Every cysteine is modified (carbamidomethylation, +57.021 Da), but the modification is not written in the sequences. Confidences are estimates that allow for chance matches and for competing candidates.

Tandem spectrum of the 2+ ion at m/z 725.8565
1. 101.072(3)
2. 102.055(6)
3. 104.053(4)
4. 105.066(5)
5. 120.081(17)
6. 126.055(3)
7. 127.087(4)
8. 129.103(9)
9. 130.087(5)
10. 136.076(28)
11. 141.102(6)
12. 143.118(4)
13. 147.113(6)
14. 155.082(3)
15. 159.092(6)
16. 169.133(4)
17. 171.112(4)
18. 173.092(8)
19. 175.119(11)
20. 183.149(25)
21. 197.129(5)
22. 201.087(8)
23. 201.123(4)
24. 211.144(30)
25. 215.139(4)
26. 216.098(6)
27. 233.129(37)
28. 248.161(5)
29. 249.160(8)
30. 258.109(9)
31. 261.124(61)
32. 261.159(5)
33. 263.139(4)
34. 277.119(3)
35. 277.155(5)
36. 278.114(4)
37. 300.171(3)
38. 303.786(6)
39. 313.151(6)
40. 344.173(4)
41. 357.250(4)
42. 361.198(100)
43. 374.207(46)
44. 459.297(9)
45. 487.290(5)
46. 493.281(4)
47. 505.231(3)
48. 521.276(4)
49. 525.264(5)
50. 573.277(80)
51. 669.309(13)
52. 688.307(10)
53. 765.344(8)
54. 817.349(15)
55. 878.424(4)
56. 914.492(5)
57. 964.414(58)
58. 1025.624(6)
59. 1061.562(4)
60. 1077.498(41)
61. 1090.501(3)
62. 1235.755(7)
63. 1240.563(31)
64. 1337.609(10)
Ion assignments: y1 = 175.119, y2 = 361.198, y4 = 573.277, y5 = 688.307, y6 = 817.349, y7 = 964.414, y8 = 1077.498, y9 = 1240.563, y10 = 1337.609, y10²⁺ = 669.309, b2 = 211.144, b3 = 374.207, b4 = 487.290, b7 = 878.424, b9 = 1090.501, y2-NH3 = 344.173, a2 = 183.149, a4 = 459.297, int. PY-CO = 233.129, int. YI-CO = 249.160, int. PY = 261.124, int. IF = 261.159, int. FE = 277.119, int. YI = 277.155, int. IFED = 505.231, int. PYIF = 521.276, int. PYIFED = 765.344, imm(E) = 102.055, imm(F) = 120.081, imm(Y) = 136.076, imm(W) = 159.092
What it could be: {"IPYIFEDPDWR": "confident, 99%"}
Modifications: none
Calculated mass: 1449.6929 Da
Precursor mass error: +3.8 ppm
Share of listed intensity explained: 81%
Bonds covered: 9 of 10
Protein: Protein HID1-like (LOC116308631, A0A6P8J5J1)
Position in protein: 105-115
Precursor neutral mass: 1449.698 Da

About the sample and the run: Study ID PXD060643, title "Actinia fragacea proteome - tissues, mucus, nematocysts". Taxonomy: Actinia fragacea. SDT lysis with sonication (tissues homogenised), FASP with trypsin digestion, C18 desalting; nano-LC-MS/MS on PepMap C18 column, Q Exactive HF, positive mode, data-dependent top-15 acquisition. The sample: extract: SDT buffer protein extract, trypsin digest. The proteins were cleaved with trypsin. Instrument = Q Exactive HF; fragmentation = HCD.